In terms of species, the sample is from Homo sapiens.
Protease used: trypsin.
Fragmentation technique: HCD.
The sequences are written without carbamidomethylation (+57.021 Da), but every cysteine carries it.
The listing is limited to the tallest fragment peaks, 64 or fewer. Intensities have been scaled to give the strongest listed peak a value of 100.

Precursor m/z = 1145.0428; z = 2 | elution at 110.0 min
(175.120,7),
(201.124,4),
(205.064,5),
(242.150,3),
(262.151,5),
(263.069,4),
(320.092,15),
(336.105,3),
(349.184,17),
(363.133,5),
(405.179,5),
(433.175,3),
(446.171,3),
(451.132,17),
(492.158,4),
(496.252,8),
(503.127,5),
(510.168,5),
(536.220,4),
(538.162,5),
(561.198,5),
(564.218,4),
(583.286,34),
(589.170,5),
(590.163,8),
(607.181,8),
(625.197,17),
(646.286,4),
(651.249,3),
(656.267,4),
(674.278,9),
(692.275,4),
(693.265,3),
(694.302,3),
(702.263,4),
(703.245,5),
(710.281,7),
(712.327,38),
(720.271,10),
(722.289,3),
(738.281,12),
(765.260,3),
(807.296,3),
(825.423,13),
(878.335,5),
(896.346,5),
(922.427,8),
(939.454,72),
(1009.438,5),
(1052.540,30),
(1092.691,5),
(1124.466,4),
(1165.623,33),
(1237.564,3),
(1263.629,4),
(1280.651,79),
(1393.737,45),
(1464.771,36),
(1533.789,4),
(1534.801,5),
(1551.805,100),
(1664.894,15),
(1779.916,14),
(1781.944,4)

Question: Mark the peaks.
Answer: 175.12 -> y1, 201.12 -> internal-IS, 205.06 -> internal-GM(+15.99), 262.15 -> y2, 263.07 -> internal-M(+15.99)D, 320.09 -> internal-GM(+15.99)D, 336.11 -> internal-MGM(+15.99), 349.18 -> y3, 363.13 -> b4, 433.18 -> internal-GM(+15.99)DI, 446.17 -> b5-CH4SO, 451.13 -> internal-MGM(+15.99)D, 492.16 -> b5-H2O, 496.25 -> y4, 510.17 -> b5, 561.20 -> b6-CH4SO, 583.29 -> y5, 607.18 -> b6-H2O, 625.20 -> b6, 674.28 -> b7-CH4SO, 712.33 -> y6, 720.27 -> b7-H2O, 738.28 -> b7, 807.30 -> b8-H2O, 878.34 -> b9-H2O, 896.35 -> b9, 922.43 -> y8-NH3, 939.45 -> y8, 1009.44 -> b10, 1052.54 -> y9, 1124.47 -> b11, 1165.62 -> y10, 1263.63 -> y11-NH3, 1280.65 -> y11, 1393.74 -> y12, 1464.77 -> y13, 1533.79 -> y14-H2O, 1534.80 -> y14-H2O isotope, 1551.81 -> y14, 1664.89 -> y15, 1779.92 -> y16

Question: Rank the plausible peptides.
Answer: SSMGM(+15.99)DISAIDLINIESFSSR - confident

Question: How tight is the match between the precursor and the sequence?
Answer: A theoretical m/z of 1145.0405 puts the error at +2.0 ppm.

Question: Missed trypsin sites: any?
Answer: None.

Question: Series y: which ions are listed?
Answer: y1, y2, y3, y4, y5, y6, y8, y9, y10, y11, y12, y13, y14, y15 and y16.